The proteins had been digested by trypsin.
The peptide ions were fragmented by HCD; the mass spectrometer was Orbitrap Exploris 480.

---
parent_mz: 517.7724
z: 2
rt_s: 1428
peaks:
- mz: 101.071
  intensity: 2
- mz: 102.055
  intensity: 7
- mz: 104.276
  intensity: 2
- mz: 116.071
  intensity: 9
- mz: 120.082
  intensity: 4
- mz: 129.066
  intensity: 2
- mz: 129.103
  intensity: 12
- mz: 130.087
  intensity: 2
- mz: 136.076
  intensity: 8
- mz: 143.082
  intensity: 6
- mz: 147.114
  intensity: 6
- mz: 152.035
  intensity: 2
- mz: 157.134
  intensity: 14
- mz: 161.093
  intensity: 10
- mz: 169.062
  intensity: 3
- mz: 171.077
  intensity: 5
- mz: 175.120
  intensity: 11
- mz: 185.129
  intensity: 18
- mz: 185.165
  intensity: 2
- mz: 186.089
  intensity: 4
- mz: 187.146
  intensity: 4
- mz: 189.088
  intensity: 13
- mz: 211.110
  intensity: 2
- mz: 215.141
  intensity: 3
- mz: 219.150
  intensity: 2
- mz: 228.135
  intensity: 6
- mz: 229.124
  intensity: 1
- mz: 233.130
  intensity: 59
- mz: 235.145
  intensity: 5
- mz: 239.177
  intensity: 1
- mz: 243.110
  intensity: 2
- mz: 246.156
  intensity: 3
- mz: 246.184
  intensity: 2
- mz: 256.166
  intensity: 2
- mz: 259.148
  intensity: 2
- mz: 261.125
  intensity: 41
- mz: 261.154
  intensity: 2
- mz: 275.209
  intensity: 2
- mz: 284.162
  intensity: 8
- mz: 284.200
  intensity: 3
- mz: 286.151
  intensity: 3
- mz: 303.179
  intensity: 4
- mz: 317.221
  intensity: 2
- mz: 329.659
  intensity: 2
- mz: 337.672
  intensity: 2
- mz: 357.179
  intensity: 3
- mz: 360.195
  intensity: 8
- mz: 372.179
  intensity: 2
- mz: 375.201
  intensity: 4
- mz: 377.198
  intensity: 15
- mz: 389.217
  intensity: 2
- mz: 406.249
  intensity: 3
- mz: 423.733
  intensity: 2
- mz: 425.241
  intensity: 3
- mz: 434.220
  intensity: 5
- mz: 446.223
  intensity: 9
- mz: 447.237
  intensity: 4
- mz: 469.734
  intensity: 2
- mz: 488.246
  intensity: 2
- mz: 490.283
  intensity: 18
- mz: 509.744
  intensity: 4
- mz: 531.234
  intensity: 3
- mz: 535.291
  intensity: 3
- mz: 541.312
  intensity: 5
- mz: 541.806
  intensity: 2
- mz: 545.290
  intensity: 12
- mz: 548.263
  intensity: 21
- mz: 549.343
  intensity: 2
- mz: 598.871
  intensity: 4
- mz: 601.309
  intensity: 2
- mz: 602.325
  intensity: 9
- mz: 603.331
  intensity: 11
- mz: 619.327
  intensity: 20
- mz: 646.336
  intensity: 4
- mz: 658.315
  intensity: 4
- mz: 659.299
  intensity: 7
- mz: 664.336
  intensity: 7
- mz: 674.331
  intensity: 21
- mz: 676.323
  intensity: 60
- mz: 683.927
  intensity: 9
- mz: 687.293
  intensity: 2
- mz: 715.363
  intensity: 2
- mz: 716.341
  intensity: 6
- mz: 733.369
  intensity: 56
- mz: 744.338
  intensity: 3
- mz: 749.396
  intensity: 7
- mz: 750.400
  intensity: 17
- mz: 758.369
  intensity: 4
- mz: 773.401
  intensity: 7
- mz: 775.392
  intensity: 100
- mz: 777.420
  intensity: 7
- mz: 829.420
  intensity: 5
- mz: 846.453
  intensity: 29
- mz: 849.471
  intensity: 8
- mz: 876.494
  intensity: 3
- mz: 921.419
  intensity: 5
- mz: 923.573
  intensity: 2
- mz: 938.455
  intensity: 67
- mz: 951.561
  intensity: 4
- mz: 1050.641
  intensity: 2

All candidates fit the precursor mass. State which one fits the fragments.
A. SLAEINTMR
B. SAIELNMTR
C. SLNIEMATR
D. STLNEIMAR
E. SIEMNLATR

STLNEIMAR, option D.

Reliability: 99%
Annotation:
102.06: Imm-E
161.09: a2
171.08: b2-H2O
175.12: y1
189.09: b2
246.16: y2
284.16: b3-H2O
357.18: int. LNE
377.20: y3
423.73: y7 2+
490.28: y4
601.31: y5-H2O
619.33: y5
715.36: y6-H2O
716.34: y6-NH3
733.37: y6
829.42: y7-NH3
846.45: y7
Probably co-isolated: RMTGVEVLEEMKK, 3+, precursor 517.28. Ions: y1 147.11, y2 275.21, y3 406.25, b4 446.22, y4 535.29, b5 545.29, y5 664.34, b6 674.33, b7 773.40, y6 777.42, y7 876.49